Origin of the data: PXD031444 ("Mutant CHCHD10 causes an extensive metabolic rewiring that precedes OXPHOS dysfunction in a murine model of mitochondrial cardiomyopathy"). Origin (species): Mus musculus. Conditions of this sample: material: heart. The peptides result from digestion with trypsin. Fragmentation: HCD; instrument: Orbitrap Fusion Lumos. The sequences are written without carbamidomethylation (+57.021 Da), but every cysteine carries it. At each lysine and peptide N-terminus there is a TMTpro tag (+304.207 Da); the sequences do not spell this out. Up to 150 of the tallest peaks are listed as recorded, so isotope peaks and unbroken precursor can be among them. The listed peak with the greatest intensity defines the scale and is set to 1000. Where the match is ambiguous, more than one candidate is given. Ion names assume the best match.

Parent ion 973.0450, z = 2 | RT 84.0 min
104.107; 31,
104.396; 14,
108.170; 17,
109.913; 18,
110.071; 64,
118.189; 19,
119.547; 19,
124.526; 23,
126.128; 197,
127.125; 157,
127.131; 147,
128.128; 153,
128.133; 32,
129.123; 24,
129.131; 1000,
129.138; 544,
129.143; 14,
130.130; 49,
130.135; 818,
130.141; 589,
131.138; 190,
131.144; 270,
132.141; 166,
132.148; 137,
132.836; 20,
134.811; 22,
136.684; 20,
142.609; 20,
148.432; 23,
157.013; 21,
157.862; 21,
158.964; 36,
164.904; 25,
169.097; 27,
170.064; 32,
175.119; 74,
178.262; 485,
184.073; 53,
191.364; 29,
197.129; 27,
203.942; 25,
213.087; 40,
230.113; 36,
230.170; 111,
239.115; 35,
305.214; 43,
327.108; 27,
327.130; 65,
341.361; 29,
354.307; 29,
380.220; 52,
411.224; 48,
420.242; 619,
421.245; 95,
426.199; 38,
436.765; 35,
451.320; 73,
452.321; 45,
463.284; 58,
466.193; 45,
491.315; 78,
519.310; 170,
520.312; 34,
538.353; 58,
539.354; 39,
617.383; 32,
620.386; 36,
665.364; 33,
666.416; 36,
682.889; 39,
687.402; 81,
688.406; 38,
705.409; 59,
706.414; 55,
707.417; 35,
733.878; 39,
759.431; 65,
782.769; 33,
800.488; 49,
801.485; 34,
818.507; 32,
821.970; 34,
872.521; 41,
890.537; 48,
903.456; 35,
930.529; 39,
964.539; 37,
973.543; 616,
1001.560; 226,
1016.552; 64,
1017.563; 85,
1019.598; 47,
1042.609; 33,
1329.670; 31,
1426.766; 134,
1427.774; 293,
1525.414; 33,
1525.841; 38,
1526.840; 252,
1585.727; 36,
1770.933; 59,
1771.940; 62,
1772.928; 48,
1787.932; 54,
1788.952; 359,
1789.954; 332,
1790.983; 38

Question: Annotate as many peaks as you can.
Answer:
mz,ion
110.071,immonium H
126.128,reporter ion
127.125,reporter ion
127.131,reporter ion
128.128,reporter ion
128.133,reporter ion
129.131,reporter ion
129.138,reporter ion
129.143,reporter ion
130.130,reporter ion
130.135,reporter ion
130.141,reporter ion
131.138,reporter ion
131.144,reporter ion
132.141,reporter ion
132.148,reporter ion
175.119,y1
305.214,tag ion
411.224,int(PALE)
420.242,b1
421.245,b1 13C
491.315,a2
519.310,b2
520.312,b2 13C
665.364,y5
687.402,b4
688.406,b4 13C
800.488,b5
801.485,b5 13C
903.456,y7
964.539,prec-NH3++
1016.552,y8
1042.609,b7
1426.766,y12
1525.841,y13

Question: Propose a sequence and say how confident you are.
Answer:
1) DVPALEITHTFLER (0.99)